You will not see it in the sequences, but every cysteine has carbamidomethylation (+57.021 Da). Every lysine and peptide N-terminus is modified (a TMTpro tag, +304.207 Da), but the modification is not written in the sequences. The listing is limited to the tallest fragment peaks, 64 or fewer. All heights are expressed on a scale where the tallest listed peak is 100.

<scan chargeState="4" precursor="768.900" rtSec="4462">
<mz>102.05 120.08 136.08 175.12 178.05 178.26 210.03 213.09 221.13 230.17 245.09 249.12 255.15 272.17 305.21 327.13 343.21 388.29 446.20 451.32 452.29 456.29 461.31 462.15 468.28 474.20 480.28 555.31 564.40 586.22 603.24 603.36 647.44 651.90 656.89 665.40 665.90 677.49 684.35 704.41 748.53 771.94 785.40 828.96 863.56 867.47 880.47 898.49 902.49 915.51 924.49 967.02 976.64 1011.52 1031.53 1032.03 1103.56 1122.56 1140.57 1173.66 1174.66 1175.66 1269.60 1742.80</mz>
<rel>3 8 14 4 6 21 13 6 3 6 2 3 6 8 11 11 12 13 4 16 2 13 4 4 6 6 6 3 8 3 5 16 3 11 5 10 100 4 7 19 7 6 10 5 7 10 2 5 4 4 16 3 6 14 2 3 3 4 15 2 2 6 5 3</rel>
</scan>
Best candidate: YSETLKPDNFEESGYTFIAPR
Confidence: high
PTMs: only the fixed ones
Elemental formula: C128[13C]14H212N28[15N]4O43
Share of listed intensity explained: 70%
Organism: Mus musculus
Observed mass: 3071.571 Da
Assigned peaks: 175.12 is y1, 272.17 is y2, 343.21 is y3, 456.29 is y4, 603.36 is y5, 704.41 is y6, 867.47 is y7, 924.49 is y8, 1011.52 is y9, 1140.57 is y10, 1269.60 is y11, 1742.80 is y15, 468.28 is b1, 555.31 is b2, 684.35 is b3, 785.40 is b4, 898.49 is b5, 665.90 is b6++, 771.94 is b8++, 828.96 is b9++, 902.49 is b10++, 967.02 is b11++, 1031.53 is b12++, 1103.56 is b14++, 255.15 is y2-NH3, 1122.56 is y10-H2O, 880.47 is b5-H2O, 656.89 is b6-H2O++, 213.09 is int. PD, 221.13 is int. TF-CO, 249.12 is int. TF, 327.13 is int. PDN, 474.20 is int. PDNF, 603.24 is int. PDNFE, 647.44 is int. TLK, 102.05 is imm E, 120.08 is imm F, 136.08 is imm Y, 305.21 is tag ion, 1032.03 is b12++ M+1

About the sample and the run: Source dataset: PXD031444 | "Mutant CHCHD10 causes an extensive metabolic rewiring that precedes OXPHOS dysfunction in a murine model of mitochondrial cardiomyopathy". The sample was sourced from Mus musculus. Sample conditions: material: heart. The proteins were cleaved with trypsin. MS instrument: Orbitrap Fusion Lumos | fragmentation: HCD.